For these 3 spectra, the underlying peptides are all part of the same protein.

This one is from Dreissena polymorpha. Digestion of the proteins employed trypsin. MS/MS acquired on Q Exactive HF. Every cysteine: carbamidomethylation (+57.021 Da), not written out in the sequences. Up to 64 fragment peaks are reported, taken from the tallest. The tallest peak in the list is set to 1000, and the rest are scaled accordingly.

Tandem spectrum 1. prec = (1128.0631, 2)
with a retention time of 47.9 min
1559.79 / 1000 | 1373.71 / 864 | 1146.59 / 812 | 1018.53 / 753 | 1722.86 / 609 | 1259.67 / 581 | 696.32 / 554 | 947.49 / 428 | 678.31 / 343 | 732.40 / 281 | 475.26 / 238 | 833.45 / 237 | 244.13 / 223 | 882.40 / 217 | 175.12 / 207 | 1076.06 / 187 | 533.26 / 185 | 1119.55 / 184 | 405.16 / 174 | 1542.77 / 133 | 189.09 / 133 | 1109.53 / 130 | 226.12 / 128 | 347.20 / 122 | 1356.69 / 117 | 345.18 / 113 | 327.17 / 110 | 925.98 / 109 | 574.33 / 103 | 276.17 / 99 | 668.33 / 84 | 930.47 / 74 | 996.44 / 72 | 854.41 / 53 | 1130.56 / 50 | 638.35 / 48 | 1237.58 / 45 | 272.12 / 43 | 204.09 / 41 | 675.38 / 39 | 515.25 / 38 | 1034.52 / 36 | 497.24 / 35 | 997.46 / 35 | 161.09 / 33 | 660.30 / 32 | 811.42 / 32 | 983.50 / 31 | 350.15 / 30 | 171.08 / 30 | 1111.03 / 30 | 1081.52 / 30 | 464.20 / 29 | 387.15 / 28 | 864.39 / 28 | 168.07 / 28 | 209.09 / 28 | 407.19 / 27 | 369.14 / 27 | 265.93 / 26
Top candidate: TSTDKYWNLQANTGTVQATR
Confidence: probable
Interpreted peaks:
1559.79 / 1000 = y(14) | 1373.71 / 864 = y(13) | 1146.59 / 812 = y(11) | 1018.53 / 753 = y(10) | 1722.86 / 609 = y(15) | 1259.67 / 581 = y(12) | 696.32 / 554 = b(6) | 947.49 / 428 = y(9) | 678.31 / 343 = b(6)-H2O | 732.40 / 281 = y(7) | 475.26 / 238 = y(4) | 833.45 / 237 = y(8) | 244.13 / 223 = internal DK | 882.40 / 217 = b(7) | 175.12 / 207 = y(1) | 1076.06 / 187 = unknown | 533.26 / 185 = b(5) | 1119.55 / 184 = parent-NH3^2 | 405.16 / 174 = b(4) | 1542.77 / 133 = y(14)-NH3 | 189.09 / 133 = b(2) | 1109.53 / 130 = b(9) | 226.12 / 128 = unknown | 347.20 / 122 = y(3) | 1356.69 / 117 = y(13)-NH3 | 345.18 / 113 = internal TDK | 327.17 / 110 = internal TDK-H2O | 925.98 / 109 = y(16)^2 | 574.33 / 103 = y(5) | 276.17 / 99 = y(2) | 668.33 / 84 = a(6) | 930.47 / 74 = y(9)-NH3 | 996.44 / 72 = b(8) | 854.41 / 53 = a(7) | 1130.56 / 50 = unknown | 638.35 / 48 = unknown | 1237.58 / 45 = b(10) | 272.12 / 43 = b(3)-H2O | 204.09 / 41 = unknown | 675.38 / 39 = y(6) | 515.25 / 38 = b(5)-H2O | 1034.52 / 36 = unknown | 497.24 / 35 = unknown | 997.46 / 35 = unknown | 161.09 / 33 = a(2) | 660.30 / 32 = unknown | 811.42 / 32 = unknown | 983.50 / 31 = y(17)^2 | 350.15 / 30 = internal YW | 171.08 / 30 = b(2)-H2O | 1111.03 / 30 = unknown | 1081.52 / 30 = unknown | 464.20 / 29 = unknown | 387.15 / 28 = b(4)-H2O | 864.39 / 28 = b(7)-H2O | 168.07 / 28 = unknown | 209.09 / 28 = unknown | 407.19 / 27 = internal DKY | 369.14 / 27 = unknown | 265.93 / 26 = unknown

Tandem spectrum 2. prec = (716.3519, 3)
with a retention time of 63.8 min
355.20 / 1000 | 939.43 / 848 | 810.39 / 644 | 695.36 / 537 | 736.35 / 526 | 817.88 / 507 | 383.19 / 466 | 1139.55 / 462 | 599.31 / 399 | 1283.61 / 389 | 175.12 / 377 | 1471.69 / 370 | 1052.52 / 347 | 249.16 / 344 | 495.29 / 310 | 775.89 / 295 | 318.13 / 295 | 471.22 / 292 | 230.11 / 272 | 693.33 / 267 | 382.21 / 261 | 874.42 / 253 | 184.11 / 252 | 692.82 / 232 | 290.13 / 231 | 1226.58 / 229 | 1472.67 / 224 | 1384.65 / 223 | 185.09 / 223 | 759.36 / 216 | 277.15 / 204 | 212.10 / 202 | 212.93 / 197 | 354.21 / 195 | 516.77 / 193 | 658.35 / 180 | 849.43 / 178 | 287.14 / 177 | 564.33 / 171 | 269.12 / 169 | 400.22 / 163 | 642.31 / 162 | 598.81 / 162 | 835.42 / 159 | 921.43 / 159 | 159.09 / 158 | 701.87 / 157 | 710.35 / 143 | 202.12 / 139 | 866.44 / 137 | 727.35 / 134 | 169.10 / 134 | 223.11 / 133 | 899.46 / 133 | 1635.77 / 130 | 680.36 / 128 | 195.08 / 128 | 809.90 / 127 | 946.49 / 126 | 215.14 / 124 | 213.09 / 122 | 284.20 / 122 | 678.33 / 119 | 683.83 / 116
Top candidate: QTGILYSTGSSLEDMNRFK
Confidence: secure
Interpreted peaks:
355.20 / 1000 = unknown | 939.43 / 848 = y(7) | 810.39 / 644 = y(6) | 695.36 / 537 = y(5) | 736.35 / 526 = y(13)^2 | 817.88 / 507 = y(14)^2 | 383.19 / 466 = b(4)-NH3 | 1139.55 / 462 = y(9) | 599.31 / 399 = unknown | 1283.61 / 389 = y(11) | 175.12 / 377 = unknown | 1471.69 / 370 = y(13) | 1052.52 / 347 = y(8) | 249.16 / 344 = unknown | 495.29 / 310 = b(5)-H2O | 775.89 / 295 = unknown | 318.13 / 295 = unknown | 471.22 / 292 = unknown | 230.11 / 272 = b(2) | 693.33 / 267 = unknown | 382.21 / 261 = b(4)-H2O | 874.42 / 253 = y(15)^2 | 184.11 / 252 = unknown | 692.82 / 232 = y(12)^2 | 290.13 / 231 = unknown | 1226.58 / 229 = y(10) | 1472.67 / 224 = unknown | 1384.65 / 223 = y(12) | 185.09 / 223 = unknown | 759.36 / 216 = unknown | 277.15 / 204 = y(2)-NH3 | 212.10 / 202 = b(2)-H2O | 212.93 / 197 = unknown | 354.21 / 195 = unknown | 516.77 / 193 = unknown | 658.35 / 180 = b(6)-H2O | 849.43 / 178 = unknown | 287.14 / 177 = b(3) | 564.33 / 171 = y(4) | 269.12 / 169 = b(3)-H2O | 400.22 / 163 = b(4) | 642.31 / 162 = y(11)^2 | 598.81 / 162 = unknown | 835.42 / 159 = unknown | 921.43 / 159 = y(7)-H2O | 159.09 / 158 = unknown | 701.87 / 157 = unknown | 710.35 / 143 = parent-H2O^3 | 202.12 / 139 = a(2) | 866.44 / 137 = unknown | 727.35 / 134 = unknown | 169.10 / 134 = unknown | 223.11 / 133 = unknown | 899.46 / 133 = unknown | 1635.77 / 130 = unknown | 680.36 / 128 = unknown | 195.08 / 128 = unknown | 809.90 / 127 = unknown | 946.49 / 126 = unknown | 215.14 / 124 = unknown | 213.09 / 122 = b(2)-NH3 | 284.20 / 122 = internal GIL | 678.33 / 119 = unknown | 683.83 / 116 = y(12)-H2O^2

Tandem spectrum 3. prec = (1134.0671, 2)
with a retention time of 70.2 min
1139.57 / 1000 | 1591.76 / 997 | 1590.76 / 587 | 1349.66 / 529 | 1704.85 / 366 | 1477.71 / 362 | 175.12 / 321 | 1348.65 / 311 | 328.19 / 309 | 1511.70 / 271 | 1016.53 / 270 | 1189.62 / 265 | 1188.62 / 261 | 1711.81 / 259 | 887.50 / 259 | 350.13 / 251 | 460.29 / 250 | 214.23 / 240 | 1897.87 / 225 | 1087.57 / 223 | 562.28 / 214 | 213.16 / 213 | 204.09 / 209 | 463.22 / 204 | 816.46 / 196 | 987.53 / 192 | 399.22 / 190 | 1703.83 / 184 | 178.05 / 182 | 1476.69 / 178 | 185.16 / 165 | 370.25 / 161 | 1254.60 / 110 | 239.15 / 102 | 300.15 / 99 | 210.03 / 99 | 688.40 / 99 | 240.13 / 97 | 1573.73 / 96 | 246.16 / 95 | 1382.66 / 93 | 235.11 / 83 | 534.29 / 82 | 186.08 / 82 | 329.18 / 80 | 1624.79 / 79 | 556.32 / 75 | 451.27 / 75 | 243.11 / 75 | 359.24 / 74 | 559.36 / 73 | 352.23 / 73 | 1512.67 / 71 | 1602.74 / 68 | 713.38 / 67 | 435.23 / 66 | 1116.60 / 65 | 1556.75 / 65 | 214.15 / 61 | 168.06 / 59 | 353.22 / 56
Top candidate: KQIWSIEQDPAEEYVYIR
Confidence: secure
Interpreted peaks:
1139.57 / 1000 = y(9) | 1591.76 / 997 = unknown | 1590.76 / 587 = unknown | 1349.66 / 529 = unknown | 1704.85 / 366 = unknown | 1477.71 / 362 = unknown | 175.12 / 321 = y(1) | 1348.65 / 311 = unknown | 328.19 / 309 = unknown | 1511.70 / 271 = y(12) | 1016.53 / 270 = unknown | 1189.62 / 265 = unknown | 1188.62 / 261 = unknown | 1711.81 / 259 = y(14) | 887.50 / 259 = unknown | 350.13 / 251 = unknown | 460.29 / 250 = unknown | 214.23 / 240 = unknown | 1897.87 / 225 = unknown | 1087.57 / 223 = unknown | 562.28 / 214 = unknown | 213.16 / 213 = unknown | 204.09 / 209 = unknown | 463.22 / 204 = unknown | 816.46 / 196 = unknown | 987.53 / 192 = unknown | 399.22 / 190 = unknown | 1703.83 / 184 = unknown | 178.05 / 182 = unknown | 1476.69 / 178 = unknown | 185.16 / 165 = unknown | 370.25 / 161 = b(3) | 1254.60 / 110 = y(10) | 239.15 / 102 = b(2)-H2O | 300.15 / 99 = unknown | 210.03 / 99 = unknown | 688.40 / 99 = unknown | 240.13 / 97 = b(2)-NH3 | 1573.73 / 96 = unknown | 246.16 / 95 = unknown | 1382.66 / 93 = y(11) | 235.11 / 83 = unknown | 534.29 / 82 = unknown | 186.08 / 82 = unknown | 329.18 / 80 = unknown | 1624.79 / 79 = y(13) | 556.32 / 75 = b(4) | 451.27 / 75 = y(3) | 243.11 / 75 = unknown | 359.24 / 74 = unknown | 559.36 / 73 = unknown | 352.23 / 73 = b(3)-H2O | 1512.67 / 71 = unknown | 1602.74 / 68 = unknown | 713.38 / 67 = unknown | 435.23 / 66 = unknown | 1116.60 / 65 = unknown | 1556.75 / 65 = unknown | 214.15 / 61 = unknown | 168.06 / 59 = unknown | 353.22 / 56 = b(3)-NH3
Probable co-eluting peptide: VLDAYINQCTAEAQEVTLAR [z=2] - 213.16 [b(2)], 246.16 [y(2)], 328.19 [b(3)], 359.24 [y(3)], 399.22 [b(4)], 460.29 [y(4)], 559.36 [y(5)], 562.28 [b(5)], 688.40 [y(6)], 816.46 [y(7)], 887.50 [y(8)], 1016.53 [y(9)], 1087.57 [y(10)], 1188.62 [y(11)], 1348.65 [y(12)], 1590.76 [y(14)], 1703.83 [y(15)]

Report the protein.
Fascin (DPMN_023724, A0A9D4LMM8).

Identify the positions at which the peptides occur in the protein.
KQIWSIEQDPAEEYVYIR (47-64), TSTDKYWNLQANTGTVQATR (309-328), QTGILYSTGSSLEDMNRFK (361-379).

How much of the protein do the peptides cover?
The coverage comes to 57 of 494 residues, or 12%.